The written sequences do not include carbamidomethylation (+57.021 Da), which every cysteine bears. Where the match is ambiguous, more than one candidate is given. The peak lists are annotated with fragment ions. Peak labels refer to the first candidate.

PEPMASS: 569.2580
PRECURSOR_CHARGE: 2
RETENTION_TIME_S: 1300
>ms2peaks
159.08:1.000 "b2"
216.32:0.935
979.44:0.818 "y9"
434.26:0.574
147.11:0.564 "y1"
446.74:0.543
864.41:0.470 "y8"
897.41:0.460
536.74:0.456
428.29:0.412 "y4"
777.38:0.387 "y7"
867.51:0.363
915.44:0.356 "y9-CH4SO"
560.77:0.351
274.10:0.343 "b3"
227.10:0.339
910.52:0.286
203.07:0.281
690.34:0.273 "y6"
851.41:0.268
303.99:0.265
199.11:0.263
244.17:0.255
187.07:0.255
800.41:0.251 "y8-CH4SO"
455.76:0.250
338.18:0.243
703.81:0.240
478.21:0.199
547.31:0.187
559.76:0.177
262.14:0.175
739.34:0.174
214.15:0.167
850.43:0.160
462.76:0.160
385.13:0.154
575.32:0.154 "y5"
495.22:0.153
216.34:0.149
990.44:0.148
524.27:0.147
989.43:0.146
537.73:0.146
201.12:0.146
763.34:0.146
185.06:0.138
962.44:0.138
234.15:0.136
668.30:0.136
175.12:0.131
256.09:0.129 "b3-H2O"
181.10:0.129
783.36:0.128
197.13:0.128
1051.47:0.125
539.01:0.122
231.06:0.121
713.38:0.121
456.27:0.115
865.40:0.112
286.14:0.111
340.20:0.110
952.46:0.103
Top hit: SADSSDM[Oxidation]PALK
Est. probability: 0.99
PTMs: oxidation on M7 | Chemical formula: C45H76N12O20S | Error: -0.4 ppm | Share of listed intensity explained: 31% | Bonds covered: 7 of 10 | Protein match: WD repeat and HMG-box DNA-binding protein 1 (WDHD1, E1B7F5) | Location: 889-899 | Neutral mass: 1136.501 Da | Residues the ladder does not order: S1-A2, P8-L10

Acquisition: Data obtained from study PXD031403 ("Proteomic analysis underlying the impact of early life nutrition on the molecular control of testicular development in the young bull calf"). Material from Bos taurus was analysed. Conditions of this sample: material: testes parenchyma. Protein digestion was performed with trypsin. The measurements used Q Exactive as the mass spectrometer and HCD for fragmentation.